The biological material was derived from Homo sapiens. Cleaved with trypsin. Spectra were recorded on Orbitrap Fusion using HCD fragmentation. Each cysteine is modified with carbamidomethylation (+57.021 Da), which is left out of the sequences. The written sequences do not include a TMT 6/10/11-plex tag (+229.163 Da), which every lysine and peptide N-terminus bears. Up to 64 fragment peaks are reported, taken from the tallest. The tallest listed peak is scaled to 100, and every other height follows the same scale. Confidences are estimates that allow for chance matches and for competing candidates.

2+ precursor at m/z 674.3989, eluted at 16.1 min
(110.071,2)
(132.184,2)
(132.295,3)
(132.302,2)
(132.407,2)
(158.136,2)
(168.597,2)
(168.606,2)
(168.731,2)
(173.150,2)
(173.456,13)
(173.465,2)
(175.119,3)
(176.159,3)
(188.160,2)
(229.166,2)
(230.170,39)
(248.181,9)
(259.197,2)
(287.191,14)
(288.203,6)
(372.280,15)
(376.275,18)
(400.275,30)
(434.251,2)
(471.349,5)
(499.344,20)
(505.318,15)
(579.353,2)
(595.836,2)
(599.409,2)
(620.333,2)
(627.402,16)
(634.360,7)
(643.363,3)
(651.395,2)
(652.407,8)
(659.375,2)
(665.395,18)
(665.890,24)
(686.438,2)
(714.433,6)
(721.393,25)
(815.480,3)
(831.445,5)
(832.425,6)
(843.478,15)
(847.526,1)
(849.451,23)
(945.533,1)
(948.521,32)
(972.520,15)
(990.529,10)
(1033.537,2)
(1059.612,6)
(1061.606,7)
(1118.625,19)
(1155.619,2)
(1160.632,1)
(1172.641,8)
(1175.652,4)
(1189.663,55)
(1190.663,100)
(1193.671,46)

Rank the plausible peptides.
GIVQSEEK, 99%

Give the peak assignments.
230.170 is whole tag, 259.197 is a1, 287.191 is b1, 372.280 is a2, 376.275 is y1, 400.275 is b2, 471.349 is a3, 499.344 is b3, 505.318 is y2, 599.409 is a4, 627.402 is b4, 634.360 is y3, 665.395 is prec-H2O²⁺, 665.890 is prec-NH3²⁺, 686.438 is a5, 714.433 is b5, 721.393 is y4, 815.480 is a6, 831.445 is y5-H2O, 832.425 is y5-NH3, 843.478 is b6, 849.451 is y5, 948.521 is y6, 972.520 is b7, 1061.606 is y7

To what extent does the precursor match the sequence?
The m/z calculates to 674.3978, so the error is +1.6 ppm.

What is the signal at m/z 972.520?
m/z 972.520 is due to b7, that is, the first 7 residues (GIVQSEE), charge 1+.

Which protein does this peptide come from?
Exocyst complex component 4 (EXOC4, Q96A65), residues 625 to 632.

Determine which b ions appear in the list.
b1, b2, b3, b4, b5, b6 and b7.